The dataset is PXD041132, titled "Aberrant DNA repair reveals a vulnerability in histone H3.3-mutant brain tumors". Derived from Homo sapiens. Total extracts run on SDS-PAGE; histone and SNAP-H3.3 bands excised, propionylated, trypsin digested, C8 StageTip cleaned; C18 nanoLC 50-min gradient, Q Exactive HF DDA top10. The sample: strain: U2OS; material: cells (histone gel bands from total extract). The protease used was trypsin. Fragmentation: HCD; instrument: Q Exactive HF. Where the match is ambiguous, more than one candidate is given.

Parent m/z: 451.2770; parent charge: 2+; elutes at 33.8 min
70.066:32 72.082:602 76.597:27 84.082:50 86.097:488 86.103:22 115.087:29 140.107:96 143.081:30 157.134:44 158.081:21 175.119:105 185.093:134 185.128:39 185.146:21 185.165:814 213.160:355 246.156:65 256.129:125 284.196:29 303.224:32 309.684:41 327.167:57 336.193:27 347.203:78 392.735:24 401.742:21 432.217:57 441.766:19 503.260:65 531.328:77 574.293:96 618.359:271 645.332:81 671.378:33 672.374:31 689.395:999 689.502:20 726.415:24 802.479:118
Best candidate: VLASK(prop)TAR (prob. 0.90)
Elemental formula: C39H72N12O12; Calculated monoisotopic mass: 900.5393 Da; Matched intensity: 80%; Bond coverage: 7 of 7; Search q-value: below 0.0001; Protein match: Ribonucleoside-diphosphate reductase subunit M2 (RRM2, P31350); Organism: Homo sapiens; Precursor neutral mass: 900.539 Da
Fragment annotation: 72.082 [imm. V] | 86.097 [imm. L/I] | 157.134 [int. LA-CO] | 175.119 [y1+] | 185.128 [int. LA] | 185.165 [a2+] | 213.160 [b2+] | 246.156 [y2+] | 284.196 [b3+] | 309.684 [y5++] | 336.193 [y6-H2O++] | 347.203 [y3+] | 392.735 [y7-H2O++] | 401.742 [y7++] | 531.328 [y4+] | 618.359 [y5+] | 671.378 [y6-H2O+] | 672.374 [y6-NH3+] | 689.395 [y6+] | 802.479 [y7+]